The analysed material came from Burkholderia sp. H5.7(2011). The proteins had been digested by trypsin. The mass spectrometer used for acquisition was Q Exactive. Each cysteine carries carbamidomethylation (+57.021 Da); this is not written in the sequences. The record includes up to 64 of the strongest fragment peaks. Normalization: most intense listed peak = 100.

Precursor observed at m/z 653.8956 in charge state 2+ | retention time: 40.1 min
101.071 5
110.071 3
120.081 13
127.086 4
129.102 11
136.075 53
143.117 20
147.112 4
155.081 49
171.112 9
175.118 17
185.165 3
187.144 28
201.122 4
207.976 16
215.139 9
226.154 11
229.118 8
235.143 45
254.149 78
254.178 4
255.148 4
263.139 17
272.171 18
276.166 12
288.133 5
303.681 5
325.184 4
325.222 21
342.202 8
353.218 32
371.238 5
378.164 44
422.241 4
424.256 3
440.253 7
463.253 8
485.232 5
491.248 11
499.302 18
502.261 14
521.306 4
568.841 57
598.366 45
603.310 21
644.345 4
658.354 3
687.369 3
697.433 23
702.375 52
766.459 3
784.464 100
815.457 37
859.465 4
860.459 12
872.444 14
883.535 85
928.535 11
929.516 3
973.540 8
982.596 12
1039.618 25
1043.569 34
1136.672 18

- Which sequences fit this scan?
  1. AVPGVVSVVQVPR: 99%

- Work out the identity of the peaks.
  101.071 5 Q immonium
110.071 3 n/a
120.081 13 n/a
127.086 4 n/a
129.102 11 n/a
136.075 53 n/a
143.117 20 a2
147.112 4 n/a
155.081 49 n/a
171.112 9 b2
175.118 17 y1
185.165 3 n/a
187.144 28 n/a
201.122 4 n/a
207.976 16 n/a
215.139 9 n/a
226.154 11 n/a
229.118 8 n/a
235.143 45 n/a
254.149 78 int(VPG)
254.178 4 n/a
255.148 4 n/a
263.139 17 n/a
272.171 18 y2
276.166 12 n/a
288.133 5 n/a
303.681 5 n/a
325.184 4 b4
325.222 21 n/a
342.202 8 n/a
353.218 32 int(VPGV)
371.238 5 y3
378.164 44 n/a
422.241 4 n/a
424.256 3 b5
440.253 7 n/a
463.253 8 n/a
485.232 5 n/a
491.248 11 n/a
499.302 18 y4
502.261 14 n/a
521.306 4 n/a
568.841 57 y11 2+
598.366 45 y5
603.310 21 n/a
644.345 4 n/a
658.354 3 n/a
687.369 3 n/a
697.433 23 y6
702.375 52 n/a
766.459 3 y7-H2O
784.464 100 y7
815.457 37 n/a
859.465 4 n/a
860.459 12 n/a
872.444 14 n/a
883.535 85 y8
928.535 11 n/a
929.516 3 n/a
973.540 8 n/a
982.596 12 y9
1039.618 25 y10
1043.569 34 n/a
1136.672 18 y11
Likely also present: YVDLIVTPETR/2 at m/z 653.36, with 263.139: b2 | 276.166: y2 | 378.164: b3 | 491.248: b4 | 502.261: y4 | 603.310: y5 | 702.375: y6 | 815.457: y7 | 1043.569: y9